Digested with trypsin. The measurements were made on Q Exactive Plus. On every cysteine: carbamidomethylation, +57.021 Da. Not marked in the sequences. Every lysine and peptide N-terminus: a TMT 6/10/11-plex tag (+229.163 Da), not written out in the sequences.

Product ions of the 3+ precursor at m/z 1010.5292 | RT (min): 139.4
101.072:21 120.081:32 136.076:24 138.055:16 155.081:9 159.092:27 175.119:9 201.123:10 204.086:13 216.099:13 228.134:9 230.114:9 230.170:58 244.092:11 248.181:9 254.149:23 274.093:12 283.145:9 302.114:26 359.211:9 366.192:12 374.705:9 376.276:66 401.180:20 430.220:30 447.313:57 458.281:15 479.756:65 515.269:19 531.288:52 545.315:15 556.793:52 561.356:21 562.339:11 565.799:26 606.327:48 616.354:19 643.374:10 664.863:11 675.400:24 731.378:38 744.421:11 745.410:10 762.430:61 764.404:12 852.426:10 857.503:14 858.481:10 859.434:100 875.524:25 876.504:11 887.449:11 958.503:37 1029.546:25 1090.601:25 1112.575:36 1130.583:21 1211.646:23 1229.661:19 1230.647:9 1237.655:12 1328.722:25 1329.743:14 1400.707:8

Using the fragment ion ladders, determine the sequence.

The neutral mass calculated from the precursor m/z 1010.5292 and charge 3+ is 3028.566 Da.

The y ladder begins at 19.018 (water plus a proton) and is read from the C-terminus:
y1 376.276: +357.258 = K(+229.16)
y2 447.313: +71.037 = A
y3 561.356: +114.043 = N
y4 675.400: +114.044 = N
y5 762.430: +87.030 = S
y6 875.524: +113.094 = L/I
y8 1090.601: +215.077 = a gap that may be N + T, or Q + S (this step gives no order)
y9 1237.655: +147.054 = F
Delta (MH+ - last y): 1791.92 = a gap of unknown composition

We read the b series from the N-terminus, starting from a proton (1.007):
b1 359.211: +358.204 = E with the terminal +229.16
b2 458.281: +99.070 = V
b3 545.315: +87.034 = S
b4 616.354: +71.039 = A
b5 731.378: +115.024 = D
b6 859.434: +128.056 = Q
b7 958.503: +99.069 = V
b8 1029.546: +71.043 = A
b9 1130.583: +101.037 = T
b10 1229.661: +99.078 = V
b11 1328.722: +99.061 = V

Joining the ladders at b 1328.722 and y 1237.655: 464.20 = a gap of unknown composition

Sequence with mass gaps: EVSADQVATVV[464.20]F[215.077]LSNNAK. Each L may be isoleucine.

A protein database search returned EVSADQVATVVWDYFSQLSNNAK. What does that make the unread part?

WDY weighs 464.170, for the gap of 464.20.
SQ weighs 215.091, for the gap of 215.077.
The peptide's calculated mass is 3028.555 Da.

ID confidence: firm
Marked peaks: {"y1": 376.276, "y2": 447.313, "y3": 561.356, "y4": 675.400, "y5": 762.430, "y6": 875.524, "y8": 1090.601, "y9": 1237.655, "b1": 359.211, "b2": 458.281, "b3": 545.315, "b4": 616.354, "b5": 731.378, "b6": 859.434, "b7": 958.503, "b8": 1029.546, "b9": 1130.583, "b10": 1229.661, "b11": 1328.722, "y5-H2O": 744.421, "y5-NH3": 745.410, "y6-H2O": 857.503, "y6-NH3": 858.481, "b9-H2O": 1112.575, "b10-H2O": 1211.646, "internal-TV": 201.123, "internal-SQ": 216.099, "internal-QV": 228.134, "internal-DQ": 244.092, "internal-WD": 302.114, "internal-VWD": 401.180, "imm. Q": 101.072, "imm. F": 120.081, "imm. Y": 136.076, "imm. W": 159.092, "whole tag": 230.170}